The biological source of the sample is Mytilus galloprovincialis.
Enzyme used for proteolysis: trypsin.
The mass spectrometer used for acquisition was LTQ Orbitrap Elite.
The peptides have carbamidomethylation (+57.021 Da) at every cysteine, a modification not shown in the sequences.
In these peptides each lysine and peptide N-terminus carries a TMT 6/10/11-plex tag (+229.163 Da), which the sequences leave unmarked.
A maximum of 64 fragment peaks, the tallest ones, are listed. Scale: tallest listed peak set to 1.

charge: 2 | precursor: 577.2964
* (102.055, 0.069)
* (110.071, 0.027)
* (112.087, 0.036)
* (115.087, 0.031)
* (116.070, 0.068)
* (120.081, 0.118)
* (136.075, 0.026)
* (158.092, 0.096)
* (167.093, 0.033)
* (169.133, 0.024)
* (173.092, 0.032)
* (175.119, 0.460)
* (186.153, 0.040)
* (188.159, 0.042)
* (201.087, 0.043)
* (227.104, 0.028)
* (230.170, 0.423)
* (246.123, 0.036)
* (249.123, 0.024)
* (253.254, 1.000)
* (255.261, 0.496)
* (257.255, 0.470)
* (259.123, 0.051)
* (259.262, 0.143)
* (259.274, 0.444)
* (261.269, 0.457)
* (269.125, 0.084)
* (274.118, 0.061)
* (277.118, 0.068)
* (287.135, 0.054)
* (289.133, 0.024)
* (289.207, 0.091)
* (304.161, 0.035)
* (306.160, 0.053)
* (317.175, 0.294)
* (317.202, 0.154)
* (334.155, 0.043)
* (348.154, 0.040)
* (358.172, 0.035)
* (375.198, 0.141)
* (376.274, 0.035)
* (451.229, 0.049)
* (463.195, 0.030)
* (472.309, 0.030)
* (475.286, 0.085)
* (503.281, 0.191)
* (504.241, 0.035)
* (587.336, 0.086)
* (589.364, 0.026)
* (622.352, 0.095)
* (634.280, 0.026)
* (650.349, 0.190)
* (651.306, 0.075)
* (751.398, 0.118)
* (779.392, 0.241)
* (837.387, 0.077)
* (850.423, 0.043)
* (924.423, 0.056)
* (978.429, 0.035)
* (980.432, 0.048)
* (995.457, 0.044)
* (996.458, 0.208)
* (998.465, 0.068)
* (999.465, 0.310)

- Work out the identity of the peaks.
  175.119,y1
304.161,y2
375.198,y3
504.241,y4
651.306,y5
837.387,y6
317.202,b1
503.281,b2
650.349,b3
779.392,b4
850.423,b5
158.092,y1-NH3
287.135,y2-NH3
358.172,y3-NH3
634.280,y5-NH3
289.207,a1
475.286,a2
622.352,a3
751.398,a4
348.154,internal-FEA
463.195,internal-WFE
102.055,Imm-E
112.087,Imm-R-NH3
120.081,Imm-F
230.170,whole tag

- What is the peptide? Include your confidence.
  SWFEAER
Confidence: high
Other contenders: none close

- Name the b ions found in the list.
  b1, b2, b3, b4 and b5.